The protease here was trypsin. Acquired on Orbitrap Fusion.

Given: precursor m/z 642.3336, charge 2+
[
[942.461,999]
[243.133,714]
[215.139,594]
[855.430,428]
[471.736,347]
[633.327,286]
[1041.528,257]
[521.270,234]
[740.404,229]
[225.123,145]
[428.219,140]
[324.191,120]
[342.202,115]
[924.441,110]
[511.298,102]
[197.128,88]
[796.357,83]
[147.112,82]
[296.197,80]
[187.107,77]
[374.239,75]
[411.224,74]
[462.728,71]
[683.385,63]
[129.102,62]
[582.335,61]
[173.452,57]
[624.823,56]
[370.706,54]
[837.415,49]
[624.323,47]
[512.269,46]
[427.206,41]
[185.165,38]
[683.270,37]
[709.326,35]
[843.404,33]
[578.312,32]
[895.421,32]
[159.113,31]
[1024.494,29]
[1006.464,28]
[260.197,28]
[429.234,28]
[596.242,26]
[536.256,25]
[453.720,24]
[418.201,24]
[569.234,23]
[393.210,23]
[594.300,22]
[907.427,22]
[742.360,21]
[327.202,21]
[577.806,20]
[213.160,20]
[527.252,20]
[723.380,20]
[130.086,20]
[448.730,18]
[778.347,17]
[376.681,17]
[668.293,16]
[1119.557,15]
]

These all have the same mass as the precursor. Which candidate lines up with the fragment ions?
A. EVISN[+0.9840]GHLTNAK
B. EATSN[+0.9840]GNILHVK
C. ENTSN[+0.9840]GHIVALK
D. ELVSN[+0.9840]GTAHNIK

D fits best.

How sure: 0.99
Marked peaks: y9 942.461 | b2 243.133 | a2 215.139 | y8 855.430 | y9^2+ 471.736 | prec-18^2+ 633.327 | y10 1041.528 | y10^2+ 521.270 | y7 740.404 | b2-18 225.123 | y8^2+ 428.219 | b3-18 324.191 | b3 342.202 | y4 511.298 | y1 147.112 | int(VS) 187.107 | y3 374.239 | b4-18 411.224 | y9-18^2+ 462.728 | y6 683.385 | y1-18 129.102 | y5 582.335 | y7^2+ 370.706 | y8-18 837.415 | y10-18^2+ 512.269 | int(LV-28) 185.165 | int(VS-28) 159.113 | b10-18 1006.464 | y2 260.197 | b4 429.234 | y11^2+ 577.806 | int(LV) 213.160 | y7-17 723.380 | y1-17 130.086